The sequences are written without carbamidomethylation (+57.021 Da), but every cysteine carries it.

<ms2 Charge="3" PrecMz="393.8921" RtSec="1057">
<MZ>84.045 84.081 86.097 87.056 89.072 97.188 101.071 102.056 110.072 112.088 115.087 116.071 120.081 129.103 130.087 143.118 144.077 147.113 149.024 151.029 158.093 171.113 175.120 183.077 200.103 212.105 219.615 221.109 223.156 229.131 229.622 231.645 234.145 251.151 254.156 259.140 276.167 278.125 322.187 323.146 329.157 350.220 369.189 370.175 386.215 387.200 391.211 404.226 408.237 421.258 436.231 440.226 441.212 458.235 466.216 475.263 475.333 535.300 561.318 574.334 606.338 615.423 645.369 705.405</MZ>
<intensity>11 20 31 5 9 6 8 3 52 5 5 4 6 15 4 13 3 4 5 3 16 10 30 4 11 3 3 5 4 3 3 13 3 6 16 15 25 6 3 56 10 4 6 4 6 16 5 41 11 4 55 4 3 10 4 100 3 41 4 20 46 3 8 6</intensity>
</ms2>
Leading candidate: unidentified

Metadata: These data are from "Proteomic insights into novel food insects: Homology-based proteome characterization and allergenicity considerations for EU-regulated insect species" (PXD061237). Sample details: material: dried whole insect powder. Cleaved with trypsin. Data acquired on Q Exactive HF.